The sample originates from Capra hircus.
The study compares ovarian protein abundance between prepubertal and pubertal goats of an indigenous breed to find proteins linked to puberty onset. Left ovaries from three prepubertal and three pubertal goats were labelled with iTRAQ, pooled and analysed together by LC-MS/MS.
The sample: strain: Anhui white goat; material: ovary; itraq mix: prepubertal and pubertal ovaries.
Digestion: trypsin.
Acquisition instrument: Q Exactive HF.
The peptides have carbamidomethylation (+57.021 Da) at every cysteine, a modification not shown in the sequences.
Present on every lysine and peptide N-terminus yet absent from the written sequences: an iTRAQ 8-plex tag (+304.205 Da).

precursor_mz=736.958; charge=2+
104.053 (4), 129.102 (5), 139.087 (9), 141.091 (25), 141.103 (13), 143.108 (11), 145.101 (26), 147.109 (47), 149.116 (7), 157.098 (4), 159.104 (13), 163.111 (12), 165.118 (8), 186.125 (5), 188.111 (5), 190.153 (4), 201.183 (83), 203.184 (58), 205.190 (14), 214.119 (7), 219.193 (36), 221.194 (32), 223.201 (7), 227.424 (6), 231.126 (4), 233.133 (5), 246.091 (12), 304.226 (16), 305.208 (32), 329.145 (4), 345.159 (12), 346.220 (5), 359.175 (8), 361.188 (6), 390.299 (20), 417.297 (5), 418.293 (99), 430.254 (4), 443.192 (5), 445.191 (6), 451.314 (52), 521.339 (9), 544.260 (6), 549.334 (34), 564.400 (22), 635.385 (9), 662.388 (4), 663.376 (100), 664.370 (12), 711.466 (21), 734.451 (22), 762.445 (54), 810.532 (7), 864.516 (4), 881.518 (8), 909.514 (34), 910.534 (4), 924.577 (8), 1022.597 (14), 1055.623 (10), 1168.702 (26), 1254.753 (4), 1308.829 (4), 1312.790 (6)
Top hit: LMNVFLK
P(correct): 99%
PTMs: only the fixed ones
Molecular formula: C55[13C]14H117N15[15N]2O15S
Intensity explained: 49%
Bonds covered: 6 of 6
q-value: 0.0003
Precursor neutral mass: 1471.901 Da
Order not shown by the fragments: none
Peaks accounted for:
m/z 451.31: y1
m/z 564.40: y2
m/z 711.47: y3
m/z 810.53: y4
m/z 924.58: y5
m/z 1055.62: y6
m/z 418.29: b1
m/z 549.33: b2
m/z 663.38: b3
m/z 762.45: b4
m/z 909.51: b5
m/z 1022.60: b6
m/z 390.30: a1
m/z 521.34: a2
m/z 635.39: a3
m/z 734.45: a4
m/z 881.52: a5
m/z 186.13: int NV-CO
m/z 214.12: int NV
m/z 246.09: int MN
m/z 345.16: int MNV
m/z 361.19: int NVF
m/z 104.05: M immonium